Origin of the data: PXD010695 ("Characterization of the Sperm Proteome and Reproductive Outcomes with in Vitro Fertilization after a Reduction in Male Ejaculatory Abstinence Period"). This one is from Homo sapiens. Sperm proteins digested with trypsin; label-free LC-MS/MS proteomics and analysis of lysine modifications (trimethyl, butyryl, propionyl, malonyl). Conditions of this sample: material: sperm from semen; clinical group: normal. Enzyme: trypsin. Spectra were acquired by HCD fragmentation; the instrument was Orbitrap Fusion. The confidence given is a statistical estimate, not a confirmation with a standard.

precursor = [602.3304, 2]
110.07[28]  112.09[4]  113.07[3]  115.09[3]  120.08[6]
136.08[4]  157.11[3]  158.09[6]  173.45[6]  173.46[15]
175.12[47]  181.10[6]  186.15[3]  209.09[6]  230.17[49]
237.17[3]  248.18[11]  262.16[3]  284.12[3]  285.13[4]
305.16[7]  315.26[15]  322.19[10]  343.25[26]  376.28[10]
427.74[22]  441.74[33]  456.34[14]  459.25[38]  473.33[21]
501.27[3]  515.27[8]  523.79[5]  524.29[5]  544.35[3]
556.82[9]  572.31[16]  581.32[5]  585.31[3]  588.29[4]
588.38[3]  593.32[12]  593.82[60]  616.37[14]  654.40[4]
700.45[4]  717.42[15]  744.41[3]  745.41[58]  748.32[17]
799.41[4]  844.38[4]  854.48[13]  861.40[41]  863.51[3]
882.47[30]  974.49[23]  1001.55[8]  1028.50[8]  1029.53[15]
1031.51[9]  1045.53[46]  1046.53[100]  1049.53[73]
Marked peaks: 175.12 [y1+]; 322.19 [y2+]; 459.25 [y3+]; 588.29 [y4+]; 748.32 [y5+]; 861.40 [y6+]; 343.25 [b1+]; 456.34 [b2+]; 616.37 [b3+]; 745.41 [b4+]; 882.47 [b5+]; 441.74 [b5++]; 515.27 [b6++]; 157.11 [y1-H2O+]; 158.09 [y1-NH3+]; 305.16 [y2-NH3+]; 844.38 [y6-NH3+]; 315.26 [a1+]; 588.38 [a3+]; 717.42 [a4+]; 854.48 [a5+]; 593.32 [parent-H2O++]; 593.82 [parent-NH3++]; 285.13 [internal HF]; 110.07 [imm(H)]; 112.09 [imm(R-NH3)]; 120.08 [imm(F)]; 230.17 [intact tag]
Candidates:
1. (+229.16)-LLC(+57.02)EHFR, 99%
Modifications: a TMT 6/10/11-plex tag on the N-terminus and carbamidomethylation on C3 | Molecular formula: C51[13C]4H87N14[15N]O13S | Share of listed intensity explained: 55% | Bonds covered: 6 of 6 | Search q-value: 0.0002 | Protein: Aminoacyl tRNA synthase complex-interacting multifunctional protein 2 (AIMP2, Q13155) | Protein positions: 141-147 | Organism: Homo sapiens | Observed mass: 1202.646 Da | Order not fixed by the main ion series: none